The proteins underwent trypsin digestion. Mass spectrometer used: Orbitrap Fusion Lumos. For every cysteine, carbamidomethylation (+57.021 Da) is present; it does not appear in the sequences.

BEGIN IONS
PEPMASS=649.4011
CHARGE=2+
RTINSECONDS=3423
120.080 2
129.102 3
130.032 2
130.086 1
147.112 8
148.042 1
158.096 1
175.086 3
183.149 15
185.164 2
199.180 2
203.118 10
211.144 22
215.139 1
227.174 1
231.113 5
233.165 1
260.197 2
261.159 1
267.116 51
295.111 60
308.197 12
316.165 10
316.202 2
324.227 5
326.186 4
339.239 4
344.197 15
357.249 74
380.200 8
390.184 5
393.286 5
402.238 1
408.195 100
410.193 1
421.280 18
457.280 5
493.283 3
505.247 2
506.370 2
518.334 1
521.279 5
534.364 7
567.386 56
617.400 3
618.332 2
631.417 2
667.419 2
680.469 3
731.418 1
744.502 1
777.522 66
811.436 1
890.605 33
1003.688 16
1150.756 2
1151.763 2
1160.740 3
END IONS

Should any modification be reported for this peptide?
Yes. On the peptide: oxidation on M1.

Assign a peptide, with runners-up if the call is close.
M[+15.9949]FIIPIPIPLK 0.99

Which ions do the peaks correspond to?
120.080	imm. F
129.102	y1-H2O
130.086	y1-NH3
147.112	y1
183.149	int. IP-CO
199.180	int. II-CO
211.144	int. IP
227.174	int. II
231.113	b2-CH4SO
233.165	int. FI-CO
260.197	y2
261.159	int. FI
267.116	a2
295.111	b2
308.197	int. PIP
324.227	int. IIP
339.239	y3-H2O
344.197	b3-CH4SO
357.249	y3
380.200	a3
390.184	b3-H2O
408.195	b3
421.280	int. IPIP
457.280	b4-CH4SO
493.283	a4
518.334	int. PIPIP
521.279	b4
567.386	y5
617.400	parent-CH4SO^2+
618.332	b5
631.417	int. PIPIPL
667.419	b6-CH4SO
680.469	y6
731.418	b6
777.522	y7
890.605	y8
1003.688	y9
1150.756	y10
1151.763	y10 iso1

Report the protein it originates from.
Rhomboid family intramembrane serine protease (CTM62_05045, A0A2D3L6D8), residues 162 to 172; it is shared, with other genes numbering 13.